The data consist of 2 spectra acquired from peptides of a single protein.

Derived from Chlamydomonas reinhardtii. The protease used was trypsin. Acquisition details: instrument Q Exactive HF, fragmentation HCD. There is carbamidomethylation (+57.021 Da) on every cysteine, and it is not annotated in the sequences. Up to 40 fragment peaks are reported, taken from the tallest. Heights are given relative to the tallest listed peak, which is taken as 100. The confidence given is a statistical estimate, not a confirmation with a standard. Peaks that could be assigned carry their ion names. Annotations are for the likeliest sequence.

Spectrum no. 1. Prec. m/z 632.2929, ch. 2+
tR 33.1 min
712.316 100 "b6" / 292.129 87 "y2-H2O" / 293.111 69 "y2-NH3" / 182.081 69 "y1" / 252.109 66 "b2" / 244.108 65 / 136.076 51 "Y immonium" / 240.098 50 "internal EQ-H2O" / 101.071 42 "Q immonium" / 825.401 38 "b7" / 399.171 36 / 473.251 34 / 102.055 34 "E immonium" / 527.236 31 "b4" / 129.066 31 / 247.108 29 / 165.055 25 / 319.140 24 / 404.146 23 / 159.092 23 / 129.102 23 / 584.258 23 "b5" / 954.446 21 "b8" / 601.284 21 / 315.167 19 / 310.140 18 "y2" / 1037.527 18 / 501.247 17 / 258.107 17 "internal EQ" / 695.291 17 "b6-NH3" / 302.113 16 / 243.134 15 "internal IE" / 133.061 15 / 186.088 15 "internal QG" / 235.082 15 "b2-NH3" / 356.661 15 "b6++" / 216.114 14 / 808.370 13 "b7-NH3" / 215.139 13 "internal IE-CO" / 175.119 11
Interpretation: NHFQGQIEQY
Est. probability: 99%
Other possibilities: none

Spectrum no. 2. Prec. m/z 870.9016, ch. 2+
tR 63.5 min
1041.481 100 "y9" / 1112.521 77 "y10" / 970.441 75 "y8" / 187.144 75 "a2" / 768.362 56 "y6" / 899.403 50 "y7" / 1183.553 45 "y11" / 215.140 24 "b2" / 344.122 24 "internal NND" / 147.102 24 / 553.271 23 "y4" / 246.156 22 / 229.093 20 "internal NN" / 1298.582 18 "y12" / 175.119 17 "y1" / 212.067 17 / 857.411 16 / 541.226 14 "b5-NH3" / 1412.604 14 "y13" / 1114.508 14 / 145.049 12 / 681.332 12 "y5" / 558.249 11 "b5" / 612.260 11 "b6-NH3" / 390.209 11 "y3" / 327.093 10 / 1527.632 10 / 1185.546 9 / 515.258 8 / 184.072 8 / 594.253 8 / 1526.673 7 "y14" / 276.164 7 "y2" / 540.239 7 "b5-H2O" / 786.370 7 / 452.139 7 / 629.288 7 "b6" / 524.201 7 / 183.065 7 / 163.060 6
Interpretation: TLNNDAAAAMSQYNTR
Est. probability: 99%
Other possibilities: none

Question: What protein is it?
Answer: Uncharacterized protein (CHLRE_12g531800v5, A8IVW2).

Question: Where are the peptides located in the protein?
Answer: NHFQGQIEQY (47-56), TLNNDAAAAMSQYNTR (195-210).

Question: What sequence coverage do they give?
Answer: 26 out of 507 residues (5%).